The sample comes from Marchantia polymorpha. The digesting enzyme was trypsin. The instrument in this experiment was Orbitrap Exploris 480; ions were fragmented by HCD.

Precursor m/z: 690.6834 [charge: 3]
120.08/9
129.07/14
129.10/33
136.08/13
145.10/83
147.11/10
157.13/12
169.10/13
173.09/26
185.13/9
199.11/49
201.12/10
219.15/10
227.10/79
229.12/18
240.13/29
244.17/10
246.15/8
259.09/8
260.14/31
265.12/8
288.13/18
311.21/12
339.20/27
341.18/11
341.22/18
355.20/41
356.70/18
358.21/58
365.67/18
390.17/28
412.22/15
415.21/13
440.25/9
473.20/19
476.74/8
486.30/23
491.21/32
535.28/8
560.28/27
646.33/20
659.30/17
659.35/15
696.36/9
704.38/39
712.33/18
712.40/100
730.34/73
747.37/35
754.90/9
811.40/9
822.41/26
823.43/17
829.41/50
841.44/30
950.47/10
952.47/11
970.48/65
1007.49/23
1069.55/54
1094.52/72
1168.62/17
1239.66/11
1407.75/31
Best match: TAPEYTPAAVVEEPEKPNK
Estimated confidence: 0.99
Calculated monoisotopic mass: 2069.0317 Da; Matched intensity: 54%; Specificity: one end was not made by the enzyme
Matched peaks: y1-H2O (129.10) | imm(Y) (136.08) | a2 (145.10) | y1 (147.11) | b2 (173.09) | internal-PAA (240.13) | internal-PAAV (339.20) | y3-NH3 (341.18) | internal-AAVV (341.22) | internal-PEK (355.20) | y6 2+ (356.70) | y3 (358.21) | internal-PEY (390.17) | y7-H2O 2+ (412.22) | y8-H2O 2+ (476.74) | y4 (486.30) | internal-PEYT (491.21) | y9 2+ (535.28) | internal-PEYTPA (659.30) | y13 2+ (704.38) | y6 (712.40) | y14 2+ (754.90) | y7-H2O (823.43) | y7 (841.44) | y8-H2O (952.47) | y8 (970.48) | y9 (1069.55) | y10 (1168.62) | y11 (1239.66) | y13 (1407.75)